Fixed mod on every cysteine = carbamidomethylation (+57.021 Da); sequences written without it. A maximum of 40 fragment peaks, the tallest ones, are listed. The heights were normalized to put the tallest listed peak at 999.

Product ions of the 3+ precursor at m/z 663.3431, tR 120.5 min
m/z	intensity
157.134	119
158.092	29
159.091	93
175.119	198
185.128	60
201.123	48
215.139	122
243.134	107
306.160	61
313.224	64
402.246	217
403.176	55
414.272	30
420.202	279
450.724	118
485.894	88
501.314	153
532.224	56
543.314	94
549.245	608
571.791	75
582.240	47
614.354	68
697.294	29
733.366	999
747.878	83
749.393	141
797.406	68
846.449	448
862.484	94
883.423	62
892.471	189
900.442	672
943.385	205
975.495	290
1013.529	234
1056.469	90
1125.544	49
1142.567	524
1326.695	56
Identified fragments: 175.119 = y1, 306.160 = y2, 420.202 = y3, 549.245 = y4, 733.366 = y6, 846.449 = y7, 975.495 = y8, 313.224 = b3, 414.272 = b4, 543.314 = b5, 614.354 = b6, 900.442 = b9, 450.724 = b9++, 1013.529 = b10, 1142.567 = b11, 571.791 = b11++, 1326.695 = b13, 158.092 = y1-NH3, 403.176 = y3-NH3, 532.224 = y4-NH3, 883.423 = b9-NH3, 1125.544 = b11-NH3, 157.134 = int AL-CO, 185.128 = int AL, 215.139 = int LT, 243.134 = int IE
Call: KALTEANGDIELAIENMR
Estimated confidence: 99%
Other candidates: nothing close
PTMs: none; Formula: C83H142N24O30S; Explained intensity: 78%; Bonds covered: 13 of 17; Protein match: Elongation factor Ts (tsf, P0A6P3); Residues: 25-42; Neutral mass: 1987.007 Da; Order not fixed by the main ion series: K1-L3, N7-D9

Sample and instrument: Species listed for the study: Escherichia coli and Bacillus subtilis subsp. subtilis 6051-HGW. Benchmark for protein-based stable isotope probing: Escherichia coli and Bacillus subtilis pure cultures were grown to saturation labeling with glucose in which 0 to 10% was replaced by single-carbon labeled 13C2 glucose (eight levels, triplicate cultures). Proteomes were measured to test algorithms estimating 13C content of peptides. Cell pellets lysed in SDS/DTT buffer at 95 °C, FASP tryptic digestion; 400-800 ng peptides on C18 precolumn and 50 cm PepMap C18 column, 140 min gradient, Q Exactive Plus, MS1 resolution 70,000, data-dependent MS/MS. The sample: strain: K12; material: cells; medium: M9 minimal medium with glucose; treatment: glucose-2-13C labeling; dose: 0% 13C2 glucose (natural abundance). Enzymatic digestion was performed using trypsin. Instrument used: Q Exactive Plus. Fragmentation used: HCD.